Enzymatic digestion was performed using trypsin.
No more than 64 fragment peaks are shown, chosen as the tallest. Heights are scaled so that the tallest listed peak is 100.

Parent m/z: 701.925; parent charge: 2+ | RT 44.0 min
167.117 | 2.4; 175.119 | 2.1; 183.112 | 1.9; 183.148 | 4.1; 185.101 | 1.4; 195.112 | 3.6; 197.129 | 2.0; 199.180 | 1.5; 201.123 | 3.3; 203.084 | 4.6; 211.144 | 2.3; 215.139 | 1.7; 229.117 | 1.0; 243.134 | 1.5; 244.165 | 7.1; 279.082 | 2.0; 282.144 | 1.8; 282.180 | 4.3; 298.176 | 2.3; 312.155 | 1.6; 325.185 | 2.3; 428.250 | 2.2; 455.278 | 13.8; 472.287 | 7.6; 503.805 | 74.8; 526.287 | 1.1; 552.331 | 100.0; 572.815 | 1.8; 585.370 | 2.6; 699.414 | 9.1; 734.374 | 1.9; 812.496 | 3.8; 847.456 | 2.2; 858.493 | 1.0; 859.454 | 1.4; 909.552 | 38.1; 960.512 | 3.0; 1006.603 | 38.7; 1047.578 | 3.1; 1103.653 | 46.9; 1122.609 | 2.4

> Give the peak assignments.
175.12,y1 +R
472.29,y4 +PSL
585.37,y5 +L
699.41,y6 +N
812.50,y7 +L
909.55,y8 +P
455.28,y8 2+
1006.60,y9 +P
503.81,y9 2+
1103.65,y10 +P
552.33,y10 2+
201.12,b2 +LS
183.11,b2-H2O
282.18,b3-H2O
167.12,internal PP-CO
183.15,internal PL-CO
195.11,internal PP
197.13,internal VP
211.14,internal PL
298.18,internal LPS
325.19,internal PLN

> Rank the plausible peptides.
LSVPPPLNLPSLR
Confidence: very high, 99%
Other possibilities: none

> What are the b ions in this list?
b2.